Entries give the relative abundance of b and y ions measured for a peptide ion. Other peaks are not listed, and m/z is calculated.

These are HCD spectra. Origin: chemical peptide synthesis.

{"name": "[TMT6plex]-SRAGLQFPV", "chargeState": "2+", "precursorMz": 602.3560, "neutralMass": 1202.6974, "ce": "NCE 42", "masses": [989.57,842.50,714.45,601.36,543.82,495.29,473.30,421.76,362.21,357.73,317.20,301.18,215.14], "heights": [30,150,90,30,30,80,40,529,50,70,20,40,999], "label": ["b7","b6","b5","b4","b8^2+","b7^2+","b2","b6^2+","y3","b5^2+","b1","b4^2+","y2"]}

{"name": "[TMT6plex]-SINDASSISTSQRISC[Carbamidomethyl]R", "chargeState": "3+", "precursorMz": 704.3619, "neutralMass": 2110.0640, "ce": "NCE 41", "masses": [1094.54,1017.54,968.98,904.46,897.94,841.40,817.43,788.91,784.38,730.39,726.86,691.35,659.36,647.83,604.31,547.77,544.33,535.27,504.26,453.73,430.29,422.18,335.15,317.20,175.12], "heights": [50,50,140,310,100,120,250,60,80,350,659,100,999,80,50,60,220,200,50,50,210,250,80,410,470], "label": ["y9","b8","b16^2+","b7","y16^2+","y15^2+","b6","b13^2+","y14^2+","b5","y13^2+","y12^2+","b4","y11^2+","y10^2+","y9^2+","b3","y4","y8^2+","y7^2+","b2","y3","y2","b1","y1"]}

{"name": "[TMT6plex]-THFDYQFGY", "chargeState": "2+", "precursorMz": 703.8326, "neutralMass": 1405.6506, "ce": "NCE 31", "masses": [1225.58,1168.56,1021.49,893.44,730.37,615.35,613.30,584.78,514.23,511.25,468.28,447.22,386.17,365.69,331.22,239.10,182.08], "heights": [10,10,290,380,599,150,40,100,10,859,260,460,70,999,40,150,140], "label": ["b8","b7","b6","b5","b4","b3","b8^2+","b7^2+","y4","b6^2+","b2","b5^2+","y3","b4^2+","b1","y2","y1"]}

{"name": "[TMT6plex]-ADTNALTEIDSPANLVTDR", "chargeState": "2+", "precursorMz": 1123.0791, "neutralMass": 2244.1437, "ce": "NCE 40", "masses": [1829.92,1543.80,1430.71,1360.68,1329.66,1273.65,1200.62,1158.62,1087.54,1045.54,972.51,916.49,885.48,815.45,717.39,702.36,631.32,603.35,517.28,490.26,416.23,391.19,301.21,290.15,175.12], "heights": [40,50,130,60,60,130,110,80,110,230,999,150,200,370,40,679,669,260,200,90,869,100,290,70,909], "label": ["y17","y14","y13","b11","y12","b10","y11","b9","y10","b8","y9","b7","y8","b6","y6","b5","b4","y5","b3","y4","b2","y3","b1","y2","y1"]}

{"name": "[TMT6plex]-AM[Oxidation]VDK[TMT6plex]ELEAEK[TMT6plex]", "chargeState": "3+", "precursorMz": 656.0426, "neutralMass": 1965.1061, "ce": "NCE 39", "masses": [1590.84,1261.72,1148.64,947.52,818.48,795.93,759.94,731.40,710.41,705.40,695.89,662.34,652.89,631.36,576.36,574.82,547.31,510.30,505.32,448.24,376.28,301.21], "heights": [30,10,50,110,210,50,180,20,140,270,70,130,999,60,509,110,20,20,230,80,629,569], "label": ["b10","b7","b6","y6","y5","b10^2+","y9^2+","b9^2+","y8^2+","y4","b8^2+","b4","y7^2+","b7^2+","y3","b6^2+","b3","b5^2+","y2","b2","y1","b1"]}

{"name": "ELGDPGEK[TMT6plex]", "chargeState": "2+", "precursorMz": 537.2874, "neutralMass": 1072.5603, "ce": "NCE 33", "masses": [831.44,774.42,659.39,562.34,505.32,415.18,387.71,376.28,330.20,300.16,243.13], "heights": [120,40,999,210,90,40,40,190,919,10,90], "label": ["y6","y5","y4","y3","y2","b4","y5^2+","y1","y4^2+","b3","b2"]}

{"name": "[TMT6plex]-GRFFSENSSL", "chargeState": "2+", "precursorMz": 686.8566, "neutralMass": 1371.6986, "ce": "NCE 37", "masses": [1241.61,1154.58,1067.55,953.50,824.46,737.43,621.31,577.79,534.28,477.26,443.29,420.21,412.73,306.17,287.19,219.13,132.10], "heights": [30,70,210,230,40,70,440,719,999,799,130,30,150,80,50,629,390], "label": ["b9","b8","b7","b6","b5","b4","b9^2+","b8^2+","b7^2+","b6^2+","b2","y4","b5^2+","y3","b1","y2","y1"]}